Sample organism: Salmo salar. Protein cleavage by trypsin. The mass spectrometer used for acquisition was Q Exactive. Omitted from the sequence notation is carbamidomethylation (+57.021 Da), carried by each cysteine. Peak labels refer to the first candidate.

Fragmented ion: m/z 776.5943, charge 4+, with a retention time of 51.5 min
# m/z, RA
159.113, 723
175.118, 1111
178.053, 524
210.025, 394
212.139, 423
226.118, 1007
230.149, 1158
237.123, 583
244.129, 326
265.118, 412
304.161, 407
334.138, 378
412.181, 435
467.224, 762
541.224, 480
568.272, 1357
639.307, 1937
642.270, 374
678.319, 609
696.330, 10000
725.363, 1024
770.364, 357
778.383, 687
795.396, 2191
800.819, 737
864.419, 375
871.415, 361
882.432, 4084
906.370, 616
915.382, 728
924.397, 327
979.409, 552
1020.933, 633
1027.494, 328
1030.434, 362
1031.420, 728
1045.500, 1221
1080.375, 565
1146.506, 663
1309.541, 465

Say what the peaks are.
m/z 175.118: y1 +R
m/z 304.161: y2 +E
m/z 467.224: y3 +Y
m/z 568.272: y4 +T
m/z 639.307: y5 +A
m/z 696.330: y6 +G
m/z 795.396: y7 +V
m/z 882.432: y8 +S
m/z 1045.500: y9 +Y
m/z 230.149: b2 +TK
m/z 770.364: b7
m/z 871.415: b8 +T
m/z 1309.541: b11 +CYD
m/z 915.382: b15^2
m/z 979.409: b16^2 +Q
m/z 678.319: y6-H2O
m/z 864.419: y8-H2O
m/z 1027.494: y9-H2O
m/z 212.139: b2-H2O
m/z 906.370: b15-H2O^2
m/z 1020.933: b17-H2O^2
m/z 226.118: internal PQ
m/z 237.123: internal TY-CO
m/z 244.129: internal DK
m/z 265.118: internal TY
m/z 412.181: internal PQGE
m/z 541.224: internal PQGEE
m/z 642.270: internal PQGEET

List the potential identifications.
1) TKPQGEETCYDKYNDQTYSVGATYER [confident]

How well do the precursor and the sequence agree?
The theoretical m/z is 776.5951, which gives an error of -1.0 ppm.